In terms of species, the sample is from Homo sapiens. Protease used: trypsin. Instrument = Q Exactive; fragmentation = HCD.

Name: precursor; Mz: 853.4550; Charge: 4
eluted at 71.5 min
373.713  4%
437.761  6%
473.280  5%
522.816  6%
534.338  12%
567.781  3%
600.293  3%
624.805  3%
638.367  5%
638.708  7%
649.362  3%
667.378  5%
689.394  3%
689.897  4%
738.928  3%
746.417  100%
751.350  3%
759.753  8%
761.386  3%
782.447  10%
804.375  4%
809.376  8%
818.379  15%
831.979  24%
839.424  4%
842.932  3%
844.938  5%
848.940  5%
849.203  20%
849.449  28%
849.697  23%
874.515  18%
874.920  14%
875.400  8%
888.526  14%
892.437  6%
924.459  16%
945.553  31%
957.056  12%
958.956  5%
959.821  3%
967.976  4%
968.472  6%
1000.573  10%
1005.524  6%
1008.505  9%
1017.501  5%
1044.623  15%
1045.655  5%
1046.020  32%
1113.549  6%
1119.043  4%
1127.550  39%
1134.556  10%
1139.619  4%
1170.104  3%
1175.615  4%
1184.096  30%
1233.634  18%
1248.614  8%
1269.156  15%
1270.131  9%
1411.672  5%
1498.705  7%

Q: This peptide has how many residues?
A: Residues: 29.

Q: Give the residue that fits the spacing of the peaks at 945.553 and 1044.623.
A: Difference 99.070, in line with valine (V) (residue mass 99.068).

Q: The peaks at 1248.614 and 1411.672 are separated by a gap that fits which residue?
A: The gap is 163.058, which matches tyrosine (Y), residue mass 163.063.

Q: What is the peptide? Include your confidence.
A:
1. NLYRDVMLENYSHLVSVGYLVAKPDVIFR (confident)

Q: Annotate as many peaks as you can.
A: {"373.713": "y6(2+)", "437.761": "y7(2+)", "473.280": "y8(2+)", "522.816": "y9(2+)", "534.338": "y4", "567.781": "b9(2+)", "624.805": "b10(2+)", "638.367": "y17(3+)", "638.708": "y17(3+) isotope", "649.362": "y5", "667.378": "y18(3+)", "689.394": "y12(2+)", "689.897": "y12(2+) isotope", "738.928": "y13(2+)", "746.417": "y6", "759.753": "y20(3+)", "761.386": "b6", "782.447": "y14(2+)", "809.376": "b13-H2O(2+)", "818.379": "b13(2+)", "831.979": "y15(2+)", "848.940": "precursor-H2O(4+)", "849.203": "precursor-NH3(4+)", "849.449": "precursor-NH3(4+) isotope", "849.697": "precursor-NH3(4+) 2nd isotope", "874.515": "y7", "874.920": "b14(2+)", "875.400": "b7-NH3", "888.526": "y16(2+)", "892.437": "b7", "924.459": "b15(2+)", "945.553": "y8", "957.056": "y17(2+)", "958.956": "b16-H2O(2+)", "959.821": "b25(3+)", "967.976": "b16(2+)", "968.472": "b16(2+) isotope", "1000.573": "y18(2+)", "1005.524": "b8", "1008.505": "b17-H2O(2+)", "1017.501": "b17(2+)", "1044.623": "y9", "1046.020": "b18(2+)", "1119.043": "b19-NH3(2+)", "1127.550": "b19(2+)", "1134.556": "b9", "1184.096": "b20(2+)", "1233.634": "b21(2+)", "1248.614": "b10", "1269.156": "b22(2+)", "1411.672": "b11", "1498.705": "b12"}

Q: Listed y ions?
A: y4, y5, y6, y7, y8, y9, y12, y13, y14, y15, y16, y17, y18 and y20.

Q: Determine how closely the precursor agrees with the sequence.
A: Calculated m/z: 853.4537; error: +1.5 ppm.

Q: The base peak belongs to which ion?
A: Ion y6 is the peak at m/z 746.417: the last 6 residues (PDVIFR), charge 1+.